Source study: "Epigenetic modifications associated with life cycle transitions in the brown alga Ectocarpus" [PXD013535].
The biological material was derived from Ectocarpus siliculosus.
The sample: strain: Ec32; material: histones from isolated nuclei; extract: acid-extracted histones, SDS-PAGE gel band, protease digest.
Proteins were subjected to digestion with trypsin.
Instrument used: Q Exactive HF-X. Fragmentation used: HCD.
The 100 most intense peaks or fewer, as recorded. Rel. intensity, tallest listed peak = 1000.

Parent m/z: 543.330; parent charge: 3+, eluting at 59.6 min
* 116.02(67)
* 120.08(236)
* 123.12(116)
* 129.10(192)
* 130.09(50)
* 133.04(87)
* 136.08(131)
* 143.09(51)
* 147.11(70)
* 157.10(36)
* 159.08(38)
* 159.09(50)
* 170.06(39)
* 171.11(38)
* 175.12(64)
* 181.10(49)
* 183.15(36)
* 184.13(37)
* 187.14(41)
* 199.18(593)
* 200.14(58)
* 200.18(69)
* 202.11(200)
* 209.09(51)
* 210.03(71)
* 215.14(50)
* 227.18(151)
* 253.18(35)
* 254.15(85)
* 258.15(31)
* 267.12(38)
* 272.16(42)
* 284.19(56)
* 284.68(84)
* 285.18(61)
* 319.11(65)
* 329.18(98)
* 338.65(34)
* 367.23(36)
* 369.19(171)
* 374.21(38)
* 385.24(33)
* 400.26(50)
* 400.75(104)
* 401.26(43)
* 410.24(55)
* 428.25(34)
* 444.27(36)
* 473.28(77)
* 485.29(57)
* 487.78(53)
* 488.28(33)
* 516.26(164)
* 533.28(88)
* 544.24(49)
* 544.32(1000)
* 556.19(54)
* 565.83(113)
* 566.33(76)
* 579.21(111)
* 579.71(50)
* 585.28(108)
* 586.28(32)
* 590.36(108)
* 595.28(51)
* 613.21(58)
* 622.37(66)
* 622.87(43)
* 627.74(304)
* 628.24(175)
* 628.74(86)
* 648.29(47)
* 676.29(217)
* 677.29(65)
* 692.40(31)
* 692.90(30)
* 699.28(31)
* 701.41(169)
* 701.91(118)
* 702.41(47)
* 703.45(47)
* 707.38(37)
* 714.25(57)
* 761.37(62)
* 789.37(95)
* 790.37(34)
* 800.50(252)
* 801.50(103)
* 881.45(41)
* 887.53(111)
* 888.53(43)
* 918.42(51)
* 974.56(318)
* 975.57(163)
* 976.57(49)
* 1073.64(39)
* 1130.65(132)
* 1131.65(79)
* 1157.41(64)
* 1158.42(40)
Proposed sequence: LIGTIGVSSPLSSIRK
Match probability: 99%
Share of listed intensity explained: 41%
Bond coverage: 10 of 15
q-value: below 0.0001
Protein match: Uncharacterized protein (Esi_0104_0077, D7FH27)
Taxon: Ectocarpus siliculosus
Precursor neutral mass: 1626.968 Da
Residues the ladder does not order: G3-T4, S12-R15
Peaks accounted for: 199.18 a2; 974.56 y9; 800.50 y7; 129.10 y1-H2O; 701.41 y14(2+); 975.57 y9 13C; 227.18 b2; 1130.65 y11; 701.91 y14(2+) 13C; 565.83 y11(2+); 887.53 y8; 590.36 y5; 400.75 y7(2+); 801.50 y7 13C; 329.18 int. GTIG; 254.15 int. IGT-H2O; 1131.65 y11 13C; 566.33 y11(2+) 13C; 147.11 y1; 200.18 a2 13C; 622.37 y12(2+); 200.14 y3-NH3(2+); 487.78 y9(2+); 130.09 y1-NH3; 976.57 y9 13C2; 702.41 y14(2+) 13C2; 703.45 y6; 888.53 y8 13C; 622.87 y12(2+) 13C; 401.26 y7(2+) 13C; 272.16 int. IGT; 1073.64 y10; 367.23 b4-H2O; 444.27 y8(2+); 488.28 y9(2+) 13C; 385.24 b4; 692.40 y14-H2O(2+); 692.90 y14-H2O(2+) 13C